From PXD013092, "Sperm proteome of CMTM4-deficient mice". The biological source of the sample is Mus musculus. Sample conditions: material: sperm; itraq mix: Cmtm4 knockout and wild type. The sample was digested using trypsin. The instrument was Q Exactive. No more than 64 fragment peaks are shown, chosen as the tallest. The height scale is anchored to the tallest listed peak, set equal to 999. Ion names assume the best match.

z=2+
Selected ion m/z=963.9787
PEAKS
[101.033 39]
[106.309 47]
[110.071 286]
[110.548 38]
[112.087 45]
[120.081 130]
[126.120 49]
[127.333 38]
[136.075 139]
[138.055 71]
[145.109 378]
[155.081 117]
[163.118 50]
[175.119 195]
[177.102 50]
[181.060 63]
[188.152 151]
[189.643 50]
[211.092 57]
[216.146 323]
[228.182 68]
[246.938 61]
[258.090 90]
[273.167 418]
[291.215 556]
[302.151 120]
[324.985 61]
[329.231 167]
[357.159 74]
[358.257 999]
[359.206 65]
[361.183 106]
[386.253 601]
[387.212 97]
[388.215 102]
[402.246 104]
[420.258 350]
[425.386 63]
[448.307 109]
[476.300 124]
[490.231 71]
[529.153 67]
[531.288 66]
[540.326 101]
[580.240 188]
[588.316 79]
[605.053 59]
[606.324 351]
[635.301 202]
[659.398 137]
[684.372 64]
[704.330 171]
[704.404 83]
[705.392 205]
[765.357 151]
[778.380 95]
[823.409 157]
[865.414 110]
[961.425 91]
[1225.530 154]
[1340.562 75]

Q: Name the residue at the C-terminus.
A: Lysine (K)

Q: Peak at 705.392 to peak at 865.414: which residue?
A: The spacing of 160.022 matches cysteine (C) with carbamidomethylation, whose residue mass is 160.031.

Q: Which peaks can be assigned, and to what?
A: y1 +K[iTRAQ4plex] = 291.215, y2 +E = 420.258, y4 +GE = 606.324, y5 +V = 705.392, y6 +C[Carbamidomethyl] = 865.414, b1 +[iTRAQ4plex]-A = 216.146, b2 +G = 273.167, b3 +L = 386.253, b5 +PG = 540.326, y2-18 = 402.246, y3-18 = 531.288, y4-18 = 588.316, a1 = 188.152, a3 = 358.257, internal PG = 155.081, internal PC[Carbamidomethyl] = 258.090, internal PGF = 302.151, internal PC[Carbamidomethyl]V = 357.159, internal PGFYD = 580.240, imm. F = 120.081, imm. Y = 136.075, cleaved tag = 145.109

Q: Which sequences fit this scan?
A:
1. [iTRAQ4plex]-AGLPGFYDPC[Carbamidomethyl]VGEEK[iTRAQ4plex], probability 0.99

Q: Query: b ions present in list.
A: b1, b2, b3 and b5.

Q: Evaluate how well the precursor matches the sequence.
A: The deviation from the calculated m/z of 963.9791 is -0.4 ppm.

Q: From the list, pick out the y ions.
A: y1, y2, y4, y5 and y6.